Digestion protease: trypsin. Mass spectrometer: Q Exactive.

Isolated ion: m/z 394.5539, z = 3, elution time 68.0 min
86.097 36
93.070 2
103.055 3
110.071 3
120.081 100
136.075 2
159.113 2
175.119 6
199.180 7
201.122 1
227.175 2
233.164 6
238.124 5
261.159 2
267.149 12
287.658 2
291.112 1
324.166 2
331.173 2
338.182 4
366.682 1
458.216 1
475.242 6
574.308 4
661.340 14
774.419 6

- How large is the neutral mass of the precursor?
  Take the m/z, subtract 1.00728, multiply what remains by 3, and you get 1180.640 Da.

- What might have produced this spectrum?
  FFILSVHYR
Probability correct: 99%

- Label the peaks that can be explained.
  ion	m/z
immonium F	120.081
immonium L/I	86.097
y5	661.340
a2	267.149
internal IL-CO	199.180
internal FI-CO	233.164
y3	475.242
y6	774.419
y1	175.119
y3^2	238.124
y2	338.182
y4	574.308
immonium H	110.071
internal FI	261.159
internal SVH	324.166
internal IL	227.175
y5^2	331.173
y4^2	287.658
immonium Y	136.075
y3-NH3	458.216
internal LS	201.122

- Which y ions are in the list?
  y1, y2, y3, y4, y5 and y6.

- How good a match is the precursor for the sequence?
  Calculated m/z 394.5537 implies an error of +0.5 ppm.

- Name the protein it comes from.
  Cysteine--tRNA ligase (cysS, A0A0B6AD75), residues 291 to 299.